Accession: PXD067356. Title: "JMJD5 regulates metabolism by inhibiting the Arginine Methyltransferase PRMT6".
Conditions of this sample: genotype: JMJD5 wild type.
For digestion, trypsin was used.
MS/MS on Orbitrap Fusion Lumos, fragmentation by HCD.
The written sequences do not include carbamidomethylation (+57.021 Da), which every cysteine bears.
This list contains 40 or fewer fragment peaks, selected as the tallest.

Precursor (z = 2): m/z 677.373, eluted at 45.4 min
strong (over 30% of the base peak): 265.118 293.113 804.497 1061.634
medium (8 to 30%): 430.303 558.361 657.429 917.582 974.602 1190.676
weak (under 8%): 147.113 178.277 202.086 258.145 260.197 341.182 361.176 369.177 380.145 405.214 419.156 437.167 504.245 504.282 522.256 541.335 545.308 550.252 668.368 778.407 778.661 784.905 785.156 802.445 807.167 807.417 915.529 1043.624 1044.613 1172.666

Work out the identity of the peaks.
147.11 is y1; 258.15 is int SGL; 260.20 is y2; 265.12 is a2; 293.11 is b2; 380.15 is b3; 405.21 is int SGLF; 419.16 is b4-H2O; 430.30 is y4; 437.17 is b4; 522.26 is a5; 541.34 is y5-NH3; 550.25 is b5; 558.36 is y5; 657.43 is y6; 668.37 is precursor-H2O^2; 804.50 is y7; 917.58 is y8; 974.60 is y9; 1043.62 is y10-H2O; 1044.61 is y10-NH3; 1061.63 is y10; 1172.67 is y11-H2O; 1190.68 is y11

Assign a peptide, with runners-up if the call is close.
YESGLFVQGLLK
Estimated probability: 99%